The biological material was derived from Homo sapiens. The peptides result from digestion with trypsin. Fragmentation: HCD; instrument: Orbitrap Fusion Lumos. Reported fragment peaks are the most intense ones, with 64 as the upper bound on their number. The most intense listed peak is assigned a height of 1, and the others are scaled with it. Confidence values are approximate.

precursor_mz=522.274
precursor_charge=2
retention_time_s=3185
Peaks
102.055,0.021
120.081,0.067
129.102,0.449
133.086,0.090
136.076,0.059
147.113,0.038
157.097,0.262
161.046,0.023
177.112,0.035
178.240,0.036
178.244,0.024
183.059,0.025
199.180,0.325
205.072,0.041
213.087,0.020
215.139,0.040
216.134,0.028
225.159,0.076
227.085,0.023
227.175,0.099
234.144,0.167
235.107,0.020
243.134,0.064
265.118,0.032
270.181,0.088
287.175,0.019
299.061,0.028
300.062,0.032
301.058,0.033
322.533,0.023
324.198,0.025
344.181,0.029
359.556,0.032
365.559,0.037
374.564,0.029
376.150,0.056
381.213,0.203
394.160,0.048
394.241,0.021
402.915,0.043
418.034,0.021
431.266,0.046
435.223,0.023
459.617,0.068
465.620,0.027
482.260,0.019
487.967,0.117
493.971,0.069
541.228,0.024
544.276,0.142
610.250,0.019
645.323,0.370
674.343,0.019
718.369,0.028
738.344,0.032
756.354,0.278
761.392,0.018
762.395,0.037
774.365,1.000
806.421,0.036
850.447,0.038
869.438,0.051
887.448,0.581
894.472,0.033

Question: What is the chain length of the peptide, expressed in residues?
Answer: The peptide is 8 residues long.

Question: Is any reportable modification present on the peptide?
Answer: Modified: yes (carbamylation on the N-terminus).

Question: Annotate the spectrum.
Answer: E immonium 102.055; F immonium 120.081; a(1) 129.102; Y immonium 136.076; y(1) 147.113; b(1) 157.097; internal-IE-CO 215.139; y(2)-H2O 216.134; y(2) 234.144; internal-FS 235.107; internal-IE 243.134; internal-TY 265.118; b(2) 270.181; internal-IET 344.181; internal-ETY-H2O 376.150; y(3) 381.213; internal-ETY 394.160; y(7)-H2O 2+ 435.223; b(4)-H2O 482.260; internal-ETYF 541.228; y(4) 544.276; y(5) 645.323; y(6)-H2O 756.354; y(6) 774.365; y(7)-H2O 869.438; y(7) 887.448

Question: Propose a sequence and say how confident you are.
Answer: [+43.0058]-LIETYFSK
Match confidence: 0.90
Could also be: none in contention

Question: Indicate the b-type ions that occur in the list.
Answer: b1 and b2.

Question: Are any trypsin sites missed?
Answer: No, none.

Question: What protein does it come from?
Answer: Myelin proteolipid protein (PLP1, P60201), residues 46 to 53.